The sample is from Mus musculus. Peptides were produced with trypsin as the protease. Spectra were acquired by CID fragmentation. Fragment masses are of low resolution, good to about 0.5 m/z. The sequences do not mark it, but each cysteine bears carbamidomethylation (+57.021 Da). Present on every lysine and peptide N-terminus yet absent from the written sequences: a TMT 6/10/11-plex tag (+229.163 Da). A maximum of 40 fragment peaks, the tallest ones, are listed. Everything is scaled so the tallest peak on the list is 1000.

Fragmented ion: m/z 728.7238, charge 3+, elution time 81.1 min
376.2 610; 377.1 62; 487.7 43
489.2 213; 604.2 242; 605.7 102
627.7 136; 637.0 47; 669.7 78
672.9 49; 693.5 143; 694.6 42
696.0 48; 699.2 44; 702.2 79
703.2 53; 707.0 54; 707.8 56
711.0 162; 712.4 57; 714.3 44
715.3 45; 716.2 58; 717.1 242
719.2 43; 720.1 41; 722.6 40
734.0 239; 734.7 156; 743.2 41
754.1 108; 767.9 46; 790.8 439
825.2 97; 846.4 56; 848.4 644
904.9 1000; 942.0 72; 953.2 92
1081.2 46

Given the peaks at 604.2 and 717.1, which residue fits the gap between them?
Gap: 112.9 | Match: leucine or isoleucine (L/I) | Residue mass: 113.1

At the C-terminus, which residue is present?
The residue is lysine (K).

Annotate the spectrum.
376.2: y1, 489.2: y2, 604.2: y3, 717.1: y4, 846.4: y5, 487.7: y6 2+, 377.1: b1, 825.2: b5, 953.2: b6, 605.7: b8 2+, 669.7: b9 2+, 734.0: b10 2+, 790.8: b11 2+, 848.4: b12 2+, 699.2: y4-H2O, 904.9: b13 2+ or y13 2+

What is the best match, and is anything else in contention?
FDYVAQQEQELDIK
Reliability: 99%